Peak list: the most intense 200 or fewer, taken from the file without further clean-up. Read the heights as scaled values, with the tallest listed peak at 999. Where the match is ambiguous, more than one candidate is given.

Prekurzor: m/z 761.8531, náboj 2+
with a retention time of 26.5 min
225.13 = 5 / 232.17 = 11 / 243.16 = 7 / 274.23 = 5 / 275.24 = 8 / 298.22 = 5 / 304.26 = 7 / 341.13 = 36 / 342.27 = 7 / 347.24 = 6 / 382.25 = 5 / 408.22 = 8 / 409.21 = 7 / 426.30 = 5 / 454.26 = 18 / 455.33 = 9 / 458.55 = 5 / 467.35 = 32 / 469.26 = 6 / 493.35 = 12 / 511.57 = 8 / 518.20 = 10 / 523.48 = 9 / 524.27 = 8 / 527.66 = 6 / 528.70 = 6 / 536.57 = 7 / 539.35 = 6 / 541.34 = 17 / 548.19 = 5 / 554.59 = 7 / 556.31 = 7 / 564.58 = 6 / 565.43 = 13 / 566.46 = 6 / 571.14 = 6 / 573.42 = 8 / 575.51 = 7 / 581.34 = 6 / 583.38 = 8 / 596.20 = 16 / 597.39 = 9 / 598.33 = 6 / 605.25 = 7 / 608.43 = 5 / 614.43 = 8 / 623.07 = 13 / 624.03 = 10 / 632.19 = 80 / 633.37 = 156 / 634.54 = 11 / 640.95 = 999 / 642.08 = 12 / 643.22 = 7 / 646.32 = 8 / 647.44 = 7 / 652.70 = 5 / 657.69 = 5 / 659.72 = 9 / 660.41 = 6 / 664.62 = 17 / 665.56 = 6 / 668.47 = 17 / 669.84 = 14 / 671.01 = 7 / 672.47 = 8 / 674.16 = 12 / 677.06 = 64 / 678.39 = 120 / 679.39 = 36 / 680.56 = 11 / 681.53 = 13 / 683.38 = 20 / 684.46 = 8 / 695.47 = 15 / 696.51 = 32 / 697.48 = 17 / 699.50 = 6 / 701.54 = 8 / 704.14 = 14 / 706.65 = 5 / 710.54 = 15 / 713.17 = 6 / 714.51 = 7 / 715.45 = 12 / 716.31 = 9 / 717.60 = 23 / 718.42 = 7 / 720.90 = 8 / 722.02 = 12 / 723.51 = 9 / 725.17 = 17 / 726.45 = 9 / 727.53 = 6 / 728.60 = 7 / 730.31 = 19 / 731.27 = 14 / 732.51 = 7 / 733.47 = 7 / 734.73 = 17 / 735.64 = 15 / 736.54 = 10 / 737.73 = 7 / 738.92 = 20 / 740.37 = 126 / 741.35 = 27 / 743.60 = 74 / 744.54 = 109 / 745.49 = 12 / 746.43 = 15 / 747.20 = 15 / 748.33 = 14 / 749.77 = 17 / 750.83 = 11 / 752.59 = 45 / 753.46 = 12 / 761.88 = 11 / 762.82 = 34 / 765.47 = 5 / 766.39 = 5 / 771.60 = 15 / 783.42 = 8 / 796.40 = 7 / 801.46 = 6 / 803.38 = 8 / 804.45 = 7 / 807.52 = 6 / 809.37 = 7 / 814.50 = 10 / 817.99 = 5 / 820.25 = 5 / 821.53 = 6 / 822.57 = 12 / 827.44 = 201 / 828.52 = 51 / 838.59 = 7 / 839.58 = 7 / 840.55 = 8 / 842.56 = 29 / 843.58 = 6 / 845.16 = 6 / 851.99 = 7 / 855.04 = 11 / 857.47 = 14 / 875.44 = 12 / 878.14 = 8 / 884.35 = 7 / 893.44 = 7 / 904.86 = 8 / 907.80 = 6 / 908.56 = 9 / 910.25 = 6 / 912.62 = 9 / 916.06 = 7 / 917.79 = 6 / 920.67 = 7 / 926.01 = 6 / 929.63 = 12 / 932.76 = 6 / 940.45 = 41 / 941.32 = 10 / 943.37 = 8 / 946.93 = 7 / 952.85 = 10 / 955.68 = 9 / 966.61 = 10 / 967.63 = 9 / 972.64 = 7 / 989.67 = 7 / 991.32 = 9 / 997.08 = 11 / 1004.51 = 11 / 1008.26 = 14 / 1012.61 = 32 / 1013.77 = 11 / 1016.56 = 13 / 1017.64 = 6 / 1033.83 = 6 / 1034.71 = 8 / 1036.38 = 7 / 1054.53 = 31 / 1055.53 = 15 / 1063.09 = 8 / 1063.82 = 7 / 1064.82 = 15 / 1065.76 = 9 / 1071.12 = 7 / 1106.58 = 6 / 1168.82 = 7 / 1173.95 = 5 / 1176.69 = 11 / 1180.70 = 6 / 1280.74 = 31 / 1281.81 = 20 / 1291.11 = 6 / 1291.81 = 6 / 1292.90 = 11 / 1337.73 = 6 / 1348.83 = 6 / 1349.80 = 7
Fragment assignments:
mz,ion
467.35,y3 +YER
683.38,y5 +SE
740.37,y6 +G
827.44,y7 +S
940.45,y8 +L
1054.53,y9 +N
1280.74,y11 +PE
640.95,y11^2
696.51,b6
678.39,b6-H2O
684.46,y5 13C
697.48,b6 13C
741.35,y6 13C
828.52,y7 13C
941.32,y8 13C
1055.53,y9 13C
1281.81,y11 13C
Candidate: ELPENLSGSEYER (99%)
Molecular formula: C64H99N17O26
Theoretical neutral mass: 1521.6947 Da
Precursor mass error: -2.0 ppm
Intensity explained: 44%
Backbone bonds with an ion: 7 of 12
Organism: Trypanosoma brucei
Precursor neutral mass: 1521.692 Da

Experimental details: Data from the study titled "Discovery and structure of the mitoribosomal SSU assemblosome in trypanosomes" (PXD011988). Taxonomy: Trypanosoma brucei brucei TREU927. Protease for the digest: trypsin. Spectra from LTQ Orbitrap Elite. Fragment tolerance: 0.5 m/z.